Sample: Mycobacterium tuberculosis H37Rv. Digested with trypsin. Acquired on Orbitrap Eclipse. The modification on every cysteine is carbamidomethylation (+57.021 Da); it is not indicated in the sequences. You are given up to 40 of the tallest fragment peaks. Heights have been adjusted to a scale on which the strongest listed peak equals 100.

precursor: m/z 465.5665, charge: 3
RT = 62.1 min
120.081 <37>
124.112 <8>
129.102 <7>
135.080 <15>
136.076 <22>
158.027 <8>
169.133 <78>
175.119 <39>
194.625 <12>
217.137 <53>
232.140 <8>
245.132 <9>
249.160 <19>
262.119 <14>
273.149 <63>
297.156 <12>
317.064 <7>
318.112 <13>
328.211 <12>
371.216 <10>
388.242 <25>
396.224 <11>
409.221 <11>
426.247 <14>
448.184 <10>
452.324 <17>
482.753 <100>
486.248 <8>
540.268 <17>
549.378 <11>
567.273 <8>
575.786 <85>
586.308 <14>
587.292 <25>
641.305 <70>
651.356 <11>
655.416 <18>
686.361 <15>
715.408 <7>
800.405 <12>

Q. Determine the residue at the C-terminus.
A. R, arginine.

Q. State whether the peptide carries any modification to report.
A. Negative.

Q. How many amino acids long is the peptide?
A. 12 residues.

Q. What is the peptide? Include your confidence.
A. IMADFNVTDGRR, confident

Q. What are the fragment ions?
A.
120.081 → Imm-F
175.119 → y1
194.625 → y3++
217.137 → a2
245.132 → b2
262.119 → internal FN
318.112 → internal MAD
371.216 → y3-NH3
388.242 → y3
409.221 → y7++
448.184 → internal ADFN
482.753 → y8++
486.248 → y4-NH3
540.268 → y9++
567.273 → y10-NH3++
575.786 → y10++
586.308 → y5-H2O
587.292 → y5-NH3
641.305 → y11++
686.361 → y6-NH3
800.405 → y7-NH3